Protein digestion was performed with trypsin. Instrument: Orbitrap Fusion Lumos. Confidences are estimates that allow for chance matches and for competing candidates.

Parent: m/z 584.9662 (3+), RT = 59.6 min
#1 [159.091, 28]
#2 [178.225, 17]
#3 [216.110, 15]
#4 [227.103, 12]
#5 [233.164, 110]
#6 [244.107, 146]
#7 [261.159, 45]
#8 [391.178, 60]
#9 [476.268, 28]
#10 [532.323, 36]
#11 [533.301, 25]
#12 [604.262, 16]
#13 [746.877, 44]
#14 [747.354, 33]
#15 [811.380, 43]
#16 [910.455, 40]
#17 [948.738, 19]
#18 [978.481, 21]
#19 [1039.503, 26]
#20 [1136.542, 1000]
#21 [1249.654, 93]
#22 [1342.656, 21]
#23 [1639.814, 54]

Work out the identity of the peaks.
y4: 533.301
y6: 811.380
y7: 910.455
y8: 1039.503
y9: 1136.542
y10: 1249.654
y12^2: 746.877
y13: 1639.814
b2: 261.159
a2: 233.164
internal-PE: 227.103
internal-FGW: 391.178
W immonium: 159.091

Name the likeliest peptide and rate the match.
IFGWIPEVYDKEEK
Match confidence: near certain, 99%
Lower-ranked matches: nothing close

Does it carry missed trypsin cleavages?
Cleavage did not occur after K11; the total is 1.

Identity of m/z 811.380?
m/z 811.380 is assigned as y6, that is, the last 6 residues (YDKEEK), charge 1+.

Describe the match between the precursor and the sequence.
The mass error is -0.2 ppm, as the calculated m/z is 584.9663.

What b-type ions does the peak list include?
b2.